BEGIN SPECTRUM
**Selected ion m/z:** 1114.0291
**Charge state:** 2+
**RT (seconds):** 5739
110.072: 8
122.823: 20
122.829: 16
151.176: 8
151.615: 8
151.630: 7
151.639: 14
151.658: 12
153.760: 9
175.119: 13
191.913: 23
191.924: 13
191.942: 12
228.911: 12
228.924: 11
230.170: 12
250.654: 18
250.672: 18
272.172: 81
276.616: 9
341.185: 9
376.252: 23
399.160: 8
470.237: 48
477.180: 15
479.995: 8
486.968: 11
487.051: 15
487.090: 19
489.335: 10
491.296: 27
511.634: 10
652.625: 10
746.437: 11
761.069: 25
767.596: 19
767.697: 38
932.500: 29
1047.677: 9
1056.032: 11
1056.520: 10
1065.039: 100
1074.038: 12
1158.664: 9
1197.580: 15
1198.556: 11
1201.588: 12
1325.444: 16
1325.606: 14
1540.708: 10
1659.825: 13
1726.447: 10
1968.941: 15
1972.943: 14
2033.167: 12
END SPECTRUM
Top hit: [TMTpro]-AIEQADLLQEEDES[Phospho]PR [99%]
Modified residues: a TMTpro tag on the N-terminus and phosphorylation on S14
Formula: C84[13C]7H149N22[15N]2O38P
Calculated monoisotopic mass: 2226.0378 Da
Precursor error: +2.6 ppm
Share of listed intensity explained: 37%
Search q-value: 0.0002
Order taken from the database: E3-Q4, A5-D6, Q9-D12, E13-S14
Fragment ions: 175.119 y1+, 272.172 y2+, 376.252 b1+, 470.237 y4-H3PO4+, 489.335 b2+, 746.437 b4+, 932.500 b6+, 1065.039 prec-H3PO4++, 1158.664 b8+, 1197.580 y10-H3PO4+, 1659.825 b12+

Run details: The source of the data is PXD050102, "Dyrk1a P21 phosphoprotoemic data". The sample is from Mus musculus. Experimental condition: material: whole brain; time: postnatal day 21; extract: phosphopeptide immunoaffinity enrichment. The peptides result from digestion with trypsin. These are HCD spectra acquired on Orbitrap Fusion.